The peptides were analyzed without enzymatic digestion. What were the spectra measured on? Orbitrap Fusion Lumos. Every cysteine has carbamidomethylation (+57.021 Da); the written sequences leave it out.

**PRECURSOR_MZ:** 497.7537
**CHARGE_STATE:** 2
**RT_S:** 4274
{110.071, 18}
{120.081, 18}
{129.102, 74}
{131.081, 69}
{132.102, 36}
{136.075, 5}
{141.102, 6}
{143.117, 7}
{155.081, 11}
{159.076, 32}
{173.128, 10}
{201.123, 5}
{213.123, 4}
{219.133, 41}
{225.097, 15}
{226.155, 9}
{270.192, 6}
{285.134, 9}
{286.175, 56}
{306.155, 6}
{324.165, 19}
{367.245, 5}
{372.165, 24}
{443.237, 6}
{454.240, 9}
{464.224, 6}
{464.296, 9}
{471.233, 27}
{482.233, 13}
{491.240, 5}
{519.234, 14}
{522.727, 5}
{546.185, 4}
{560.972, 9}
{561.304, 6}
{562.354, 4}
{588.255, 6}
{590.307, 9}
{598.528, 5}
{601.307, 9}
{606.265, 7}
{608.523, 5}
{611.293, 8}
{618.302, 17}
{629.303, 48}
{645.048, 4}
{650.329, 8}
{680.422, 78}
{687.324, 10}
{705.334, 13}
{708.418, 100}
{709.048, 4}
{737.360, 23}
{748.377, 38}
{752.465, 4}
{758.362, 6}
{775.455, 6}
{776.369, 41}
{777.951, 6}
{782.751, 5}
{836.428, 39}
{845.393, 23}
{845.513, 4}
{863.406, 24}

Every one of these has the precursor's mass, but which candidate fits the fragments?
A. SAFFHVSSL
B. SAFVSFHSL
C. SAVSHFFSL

Answer: C
Tally of matched b and y ions: 7 for A, 7 for B and 11 for C.

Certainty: near certain
Ions assigned:
110.071: immonium H
120.081: immonium F
131.081: a2
132.102: y1
159.076: b2
201.123: y2-H2O
219.133: y2
225.097: int. SH
285.134: int. HF
306.155: int. VSH-H2O
324.165: int. VSH
372.165: int. SHF
454.240: y8++
464.224: b5-H2O
471.233: int. VSHF
482.233: b5
519.234: int. SHFF
601.307: a6
611.293: b6-H2O
629.303: b6
650.329: y5
737.360: y6
748.377: a7
758.362: b7-H2O
776.369: b7
836.428: y7
845.393: b8-H2O
863.406: b8
Probably mixed in: RLPPPFPGL [z=2] - b2 270.192, y3 286.175, b3 367.245, b4 464.296, b6 708.418